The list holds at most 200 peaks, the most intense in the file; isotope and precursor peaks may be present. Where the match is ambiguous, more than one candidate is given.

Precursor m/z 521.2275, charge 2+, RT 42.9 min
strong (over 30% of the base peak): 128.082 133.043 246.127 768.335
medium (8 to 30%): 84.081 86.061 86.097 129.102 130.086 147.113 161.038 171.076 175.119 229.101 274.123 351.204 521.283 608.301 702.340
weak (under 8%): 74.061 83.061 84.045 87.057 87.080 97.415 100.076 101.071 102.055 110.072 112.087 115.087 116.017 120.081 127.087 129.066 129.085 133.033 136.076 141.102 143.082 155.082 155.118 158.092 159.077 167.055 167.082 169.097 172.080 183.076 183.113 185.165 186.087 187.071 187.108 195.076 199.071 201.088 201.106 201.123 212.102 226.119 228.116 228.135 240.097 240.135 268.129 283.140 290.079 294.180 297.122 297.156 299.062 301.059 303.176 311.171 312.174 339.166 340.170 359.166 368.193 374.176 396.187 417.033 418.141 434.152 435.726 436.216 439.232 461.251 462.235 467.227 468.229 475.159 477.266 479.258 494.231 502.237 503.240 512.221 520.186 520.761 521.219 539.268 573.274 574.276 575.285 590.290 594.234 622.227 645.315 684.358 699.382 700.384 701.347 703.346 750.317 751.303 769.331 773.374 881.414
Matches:
1) C[Carbamidomethyl]IC[Carbamidomethyl]EQGFK, 99%
Elemental formula: C43H68N12O14S2
Mass error: -1.4 ppm
Intensity explained: 52%
Cleavages seen: 7 of 7
Neutral mass: 1040.440 Da
Residues whose order the peaks leave open: none
Matched peaks: 84.045 imm E-18, 84.081 imm K-17, 86.097 imm L/I, 101.071 imm Q, 102.055 imm E, 120.081 imm F, 129.102 y1-18, 130.086 y1-17, 133.043 a1, 147.113 y1, 158.092 int(QG-28), 186.087 int(QG), 240.135 y4^2, 246.127 a2, 274.123 b2, 290.079 int(C[Carbamidomethyl]E), 294.180 y2, 351.204 y3, 418.141 int(C[Carbamidomethyl]EQ), 434.152 b3, 461.251 y4-18, 462.235 y4-17, 475.159 int(C[Carbamidomethyl]EQG), 479.258 y4, 512.221 p-18^2, 590.290 y5-18, 608.301 y5, 750.317 y6-18, 751.303 y6-17, 768.335 y6, 769.331 y6+i, 881.414 y7

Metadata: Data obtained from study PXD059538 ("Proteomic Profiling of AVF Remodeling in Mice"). The material is from Mus musculus. The sample: material: inferior vena cava tissue; time: postoperative day 7. The digest was prepared with trypsin. MS instrument: Q Exactive HF.